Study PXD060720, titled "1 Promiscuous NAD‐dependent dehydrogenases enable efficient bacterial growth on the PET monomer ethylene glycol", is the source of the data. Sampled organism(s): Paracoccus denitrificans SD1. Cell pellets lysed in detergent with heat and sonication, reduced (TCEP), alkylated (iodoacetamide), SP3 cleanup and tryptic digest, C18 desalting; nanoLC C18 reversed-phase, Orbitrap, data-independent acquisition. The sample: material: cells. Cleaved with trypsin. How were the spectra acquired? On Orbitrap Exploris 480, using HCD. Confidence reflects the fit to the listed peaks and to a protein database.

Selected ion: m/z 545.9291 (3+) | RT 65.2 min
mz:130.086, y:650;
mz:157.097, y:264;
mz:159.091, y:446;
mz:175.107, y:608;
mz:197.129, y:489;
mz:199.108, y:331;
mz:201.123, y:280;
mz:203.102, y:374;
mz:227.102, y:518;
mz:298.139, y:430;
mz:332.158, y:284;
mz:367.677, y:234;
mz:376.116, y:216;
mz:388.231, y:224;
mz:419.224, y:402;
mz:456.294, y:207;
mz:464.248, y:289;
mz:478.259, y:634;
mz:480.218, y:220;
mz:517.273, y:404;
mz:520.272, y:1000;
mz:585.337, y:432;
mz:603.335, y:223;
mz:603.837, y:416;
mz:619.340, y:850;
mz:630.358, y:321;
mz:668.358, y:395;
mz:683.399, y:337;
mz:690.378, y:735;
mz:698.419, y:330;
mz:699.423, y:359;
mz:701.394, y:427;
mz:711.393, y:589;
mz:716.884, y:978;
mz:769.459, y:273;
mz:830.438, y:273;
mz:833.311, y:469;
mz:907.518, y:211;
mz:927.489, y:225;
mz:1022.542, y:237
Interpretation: MDEWGVDIAVTGSQK
Probability: 0.90
Not ruled out: none close
Molecular formula: C70H110N18O25S | Monoisotopic mass: 1634.7610 Da | Precursor mass error: +2.7 ppm | Intensity explained: 29% | Backbone bonds with an ion: 6 of 14 | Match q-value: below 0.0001 | Taxon: Paracoccus denitrificans
Interpreted peaks:
  419.224 y4
  520.272 y5
  619.340 y6
  690.378 y7
  376.116 b3
  833.311 b7
  130.086 y1-NH3
  159.091 Imm-W
Further peaks fit a co-eluting peptide: LRPASWPEALEAAAR (3+), giving y4 388.231, y5 517.273, y6 630.358, y7 701.394, b6 711.393, y8 830.438, y9 927.489